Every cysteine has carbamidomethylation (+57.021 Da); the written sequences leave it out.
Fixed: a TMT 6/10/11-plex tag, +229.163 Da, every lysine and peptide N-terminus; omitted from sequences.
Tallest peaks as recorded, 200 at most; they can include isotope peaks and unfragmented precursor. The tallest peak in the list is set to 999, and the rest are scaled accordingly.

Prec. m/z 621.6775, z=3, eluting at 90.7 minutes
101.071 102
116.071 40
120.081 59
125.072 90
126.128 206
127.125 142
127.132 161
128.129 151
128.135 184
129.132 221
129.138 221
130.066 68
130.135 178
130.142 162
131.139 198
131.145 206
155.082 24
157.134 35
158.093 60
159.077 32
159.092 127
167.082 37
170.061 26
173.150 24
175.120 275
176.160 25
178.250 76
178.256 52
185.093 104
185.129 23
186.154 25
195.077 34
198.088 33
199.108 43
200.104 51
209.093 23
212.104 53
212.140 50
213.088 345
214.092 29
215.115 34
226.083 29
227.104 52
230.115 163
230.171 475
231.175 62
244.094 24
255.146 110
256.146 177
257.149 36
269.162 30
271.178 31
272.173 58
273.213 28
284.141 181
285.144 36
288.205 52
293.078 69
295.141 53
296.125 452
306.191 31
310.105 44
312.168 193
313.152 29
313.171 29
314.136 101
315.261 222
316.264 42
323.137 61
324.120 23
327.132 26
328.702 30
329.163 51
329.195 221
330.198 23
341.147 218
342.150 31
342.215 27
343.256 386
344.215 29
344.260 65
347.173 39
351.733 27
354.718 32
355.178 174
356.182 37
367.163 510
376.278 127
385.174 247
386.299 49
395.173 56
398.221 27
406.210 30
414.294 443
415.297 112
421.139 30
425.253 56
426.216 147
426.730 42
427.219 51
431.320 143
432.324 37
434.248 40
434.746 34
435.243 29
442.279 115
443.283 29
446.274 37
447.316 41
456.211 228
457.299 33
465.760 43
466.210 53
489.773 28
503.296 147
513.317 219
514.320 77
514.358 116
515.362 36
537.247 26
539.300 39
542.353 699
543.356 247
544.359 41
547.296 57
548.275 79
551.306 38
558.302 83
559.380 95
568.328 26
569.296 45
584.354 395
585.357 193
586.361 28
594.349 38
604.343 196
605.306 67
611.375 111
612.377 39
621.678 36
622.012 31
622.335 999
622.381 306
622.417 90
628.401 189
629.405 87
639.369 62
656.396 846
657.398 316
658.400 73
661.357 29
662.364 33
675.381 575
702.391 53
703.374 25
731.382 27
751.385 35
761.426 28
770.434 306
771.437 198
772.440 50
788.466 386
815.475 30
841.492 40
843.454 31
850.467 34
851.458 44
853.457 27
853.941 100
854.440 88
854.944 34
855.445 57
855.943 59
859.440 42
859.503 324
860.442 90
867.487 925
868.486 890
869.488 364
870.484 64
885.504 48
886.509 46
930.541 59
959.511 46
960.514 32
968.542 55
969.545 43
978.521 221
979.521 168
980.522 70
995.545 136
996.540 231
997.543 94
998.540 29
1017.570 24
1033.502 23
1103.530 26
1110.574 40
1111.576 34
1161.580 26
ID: IAQNPDQPWAAIGPR
Estimated confidence: secure, 99%
Modifications: only the fixed ones | Explained intensity: 63% | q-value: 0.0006 | From protein: Prephenate dehydratase (pheA, B8G013) | Location: 145-159
Peak assignments: 175.120: y1; 272.173: y2; 329.195: y3; 442.279: y4; 513.317: y5; 584.354: y6; 770.434: y7; 867.487: y8; 434.248: y8++; 995.545: y9; 1110.574: y10; 343.256: b1; 414.294: b2; 542.353: b3; 656.396: b4; 996.540: b7; 158.093: y1-NH3; 255.146: y2-NH3; 312.168: y3-NH3; 425.253: y4-NH3; 639.369: b4-NH3; 850.467: b6-H2O; 851.458: b6-NH3; 978.521: b7-H2O; 315.261: a1; 386.299: a2; 514.358: a3; 628.401: a4; 968.542: a7; 621.678: parent+++; 155.082: int GP; 157.134: int AI-CO; 185.093: int PD-CO; 185.129: int AI; 200.104: int AQ; 212.104: int NP; 213.088: int PD; 244.094: int DQ; 256.146: int PW-CO; 284.141: int PW; 327.132: int NPD; 329.163: int WAA; 341.147: int PDQ; 355.178: int PWA; 426.216: int PWAA; 539.300: int PWAAI; 101.071: immonium Q; 159.092: immonium W; 230.171: cleaved tag; 126.128: reporter; 127.125: reporter; 127.132: reporter; 128.129: reporter; 128.135: reporter; 129.132: reporter; 129.138: reporter; 130.135: reporter; 130.142: reporter; 131.139: reporter; 131.145: reporter; 214.092: int PD isotope; 231.175: cleaved tag isotope; 257.149: int PW-CO isotope; 285.144: int PW isotope; 313.171: y3-NH3 isotope; 316.264: a1 isotope; 330.198: y3 isotope; 342.150: int PDQ isotope; 344.260: b1 isotope; 356.182: int PWA isotope; 415.297: b2 isotope; 427.219: int PWAA isotope; 434.746: y8++ isotope; 435.243: y8++ 2nd isotope; 443.283: y4 isotope; 514.320: y5 isotope; 515.362: a3 isotope; 543.356: b3 isotope; 544.359: b3 2nd isotope; 585.357: y6 isotope; 586.361: y6 2nd isotope; 622.012: parent+++ isotope; 629.405: a4 isotope; 657.398: b4 isotope; 658.400: b4 2nd isotope; 771.437: y7 isotope; 772.440: y7 2nd isotope; 868.486: y8 isotope; 869.488: y8 2nd isotope; 969.545: a7 isotope; 979.521: b7-H2O isotope; 980.522: b7-H2O 2nd isotope; 997.543: b7 isotope; 998.540: b7 2nd isotope; 1111.576: y10 isotope

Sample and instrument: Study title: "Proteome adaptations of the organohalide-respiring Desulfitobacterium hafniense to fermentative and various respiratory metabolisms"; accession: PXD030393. Source organism: Desulfitobacterium hafniense DCB-2. Proteins were digested with trypsin. Mass spectrometer Orbitrap Fusion Lumos, fragmentation HCD.